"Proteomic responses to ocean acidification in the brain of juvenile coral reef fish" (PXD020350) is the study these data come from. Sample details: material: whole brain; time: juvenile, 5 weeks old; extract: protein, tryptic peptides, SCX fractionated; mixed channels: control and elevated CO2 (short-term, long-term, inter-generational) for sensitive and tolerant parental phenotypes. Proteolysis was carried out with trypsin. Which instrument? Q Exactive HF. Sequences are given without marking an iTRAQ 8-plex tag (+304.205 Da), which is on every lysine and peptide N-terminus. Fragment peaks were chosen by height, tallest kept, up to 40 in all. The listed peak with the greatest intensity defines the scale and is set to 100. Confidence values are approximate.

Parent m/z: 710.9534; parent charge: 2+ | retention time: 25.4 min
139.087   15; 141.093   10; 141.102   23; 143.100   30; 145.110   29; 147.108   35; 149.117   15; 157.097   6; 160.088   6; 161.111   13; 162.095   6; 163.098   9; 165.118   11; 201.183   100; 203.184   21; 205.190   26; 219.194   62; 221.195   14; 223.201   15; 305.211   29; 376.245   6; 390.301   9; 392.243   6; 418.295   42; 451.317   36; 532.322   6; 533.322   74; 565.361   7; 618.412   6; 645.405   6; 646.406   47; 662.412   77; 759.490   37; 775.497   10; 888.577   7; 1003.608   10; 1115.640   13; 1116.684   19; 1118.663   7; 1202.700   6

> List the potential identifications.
{"IDIIPNK": "confident"}

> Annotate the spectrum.
mz,ion
451.317,y(1)
565.361,y(2)
662.412,y(3)
775.497,y(4)
888.577,y(5)
1003.608,y(6)
418.295,b(1)
533.322,b(2)
646.406,b(3)
759.490,b(4)
390.301,a(1)
618.412,a(3)
305.211,whole tag

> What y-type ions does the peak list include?
y1, y2, y3, y4, y5 and y6.